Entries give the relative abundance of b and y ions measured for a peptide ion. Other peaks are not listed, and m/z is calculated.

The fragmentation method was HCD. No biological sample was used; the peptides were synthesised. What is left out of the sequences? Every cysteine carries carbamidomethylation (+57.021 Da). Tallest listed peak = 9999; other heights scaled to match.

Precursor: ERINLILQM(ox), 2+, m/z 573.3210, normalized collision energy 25
166.053(5200) y1;
286.151(200) b2;
294.112(3899) y2;
313.685(200) b5^2+;
370.227(500) b6^2+;
399.235(200) b3;
407.196(4099) y3;
426.769(700) b7^2+;
490.798(200) b8^2+;
513.278(400) b4;
520.280(800) y4;
626.362(2700) b5;
633.364(200) y5;
739.446(9999) b6;
852.530(9198) b7;
860.491(100) y7;
980.589(6401) b8

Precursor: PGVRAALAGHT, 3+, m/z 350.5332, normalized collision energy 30
120.066(4323) y1;
155.081(1892) b2;
205.629(1351) b4^2+;
241.148(540) b5^2+;
257.124(4865) y2;
276.666(5673) b6^2+;
314.146(1621) y3;
333.208(4594) b7^2+;
368.727(2702) b8^2+;
385.183(2702) y4;
397.238(1351) b9^2+;
410.251(810) b4;
448.259(1081) y9^2+;
476.770(9999) y10^2+;
481.288(810) b5;
498.267(540) y5;
552.325(5947) b6;
665.409(4865) b7;
736.446(810) b8;
793.468(4055) b9

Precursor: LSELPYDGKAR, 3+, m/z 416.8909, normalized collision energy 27
175.119(200) y1;
201.123(900) b2;
216.140(500) y4^2+;
246.156(200) y2;
330.166(700) b3;
355.185(300) y6^2+;
403.711(9999) y7^2+;
431.272(1000) y4;
460.253(2099) y8^2+;
524.775(400) y9^2+;
546.299(1400) y5;
568.291(1700) y10^2+;
709.363(1400) y6;
806.416(5698) y7;
919.500(400) y8

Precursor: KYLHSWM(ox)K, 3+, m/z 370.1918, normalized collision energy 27
147.113(2900) y1;
271.658(2300) b4^2+;
284.133(1300) y4^2+;
292.166(200) b2;
294.148(4199) y2;
315.174(900) b5^2+;
352.663(9198) y5^2+;
405.250(1800) b3;
409.205(3601) y6^2+;
480.228(3401) y3;
481.731(3701) b7^2+;
490.737(9999) y7^2+;
542.309(1000) b4;
567.260(8100) y4;
629.341(300) b5;
704.318(4899) y5;
817.403(300) y6

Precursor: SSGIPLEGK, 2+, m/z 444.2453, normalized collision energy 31
147.113(100) y1;
175.071(1000) b2;
204.134(900) y2;
232.093(1600) b3;
272.160(600) y5^2+;
333.177(1600) y3;
345.177(200) b4;
446.261(600) y4;
543.314(9999) y5;
656.398(200) y6;
713.419(1500) y7;
800.451(300) y8

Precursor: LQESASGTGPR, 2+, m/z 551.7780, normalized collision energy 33
242.150(4199) b2;
272.172(200) y2;
329.193(600) y3;
371.193(700) b3;
430.241(300) y4;
458.225(100) b4;
487.262(1200) y5;
495.236(300) y10^2+;
574.294(2400) y6;
645.331(1500) y7;
732.363(3999) y8;
861.406(9999) y9;
989.465(300) y10

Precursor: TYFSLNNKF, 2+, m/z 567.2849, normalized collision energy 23
166.086(600) y1;
265.118(5497) b2;
294.181(200) y2;
408.224(300) y3;
412.187(1000) b3;
435.229(1100) y7^2+;
484.745(400) b8^2+;
499.219(300) b4;
516.761(400) y8^2+;
522.267(900) y4;
612.303(200) b5;
635.351(800) y5;
722.383(3300) y6;
726.346(100) b6;
840.389(100) b7;
869.452(9999) y7;
968.484(400) b8;
1032.515(200) y8

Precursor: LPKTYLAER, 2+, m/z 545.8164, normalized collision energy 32
175.119(1899) y1;
211.144(1100) b2;
304.162(200) y2;
339.239(600) b3;
375.199(700) y3;
440.287(400) b4;
440.748(2800) y7^2+;
488.283(1300) y4;
489.274(9999) y8^2+;
603.350(200) b5;
651.346(3501) y5;
752.394(9301) y6;
880.489(4199) y7;
977.541(1500) y8

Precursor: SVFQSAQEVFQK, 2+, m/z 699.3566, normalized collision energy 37
147.113(3000) y1;
187.108(7402) b2;
275.171(3200) y2;
334.176(1300) b3;
422.240(9999) y3;
462.235(400) b4;
521.308(4299) y4;
650.351(2900) y5;
778.409(2400) y6;
849.446(3798) y7;
936.479(9501) y8;
1064.537(900) y9;
1211.605(1600) y10

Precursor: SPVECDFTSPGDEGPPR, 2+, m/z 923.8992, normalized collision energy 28
175.119(400) y1;
185.092(2199) b2;
272.172(200) y2;
284.160(2800) b3;
369.224(1200) y3;
413.203(3601) b4;
426.246(2500) y4;
555.289(2900) y5;
573.234(1000) b5;
688.261(1999) b6;
727.337(600) y7;
782.323(200) y14^2+;
824.390(9999) y8;
831.857(100) y15^2+;
835.329(1300) b7;
880.383(1400) y16^2+;
911.422(6298) y9;
936.377(900) b8;
1012.469(5097) y10;
1023.409(900) b9;
1159.538(2900) y11;
1274.565(2600) y12;
1292.510(200) b12;
1421.553(100) b13;
1434.595(3000) y13;
1563.638(2199) y14;
1662.706(600) y15

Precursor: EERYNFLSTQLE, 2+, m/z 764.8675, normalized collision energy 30
148.060(4499) y1;
259.092(1300) b2;
261.145(7402) y2;
389.203(800) y3;
415.194(600) b3;
420.188(1400) b6^2+;
476.730(1899) b7^2+;
490.251(400) y4;
520.246(1200) b8^2+;
570.770(300) b9^2+;
577.283(700) y5;
578.257(400) b4;
634.799(400) b10^2+;
691.341(1500) b11^2+;
692.300(1999) b5;
839.368(5698) b6;
952.452(9999) b7;
1039.484(4499) b8;
1140.532(2600) b9;
1268.591(7001) b10;
1381.675(300) b11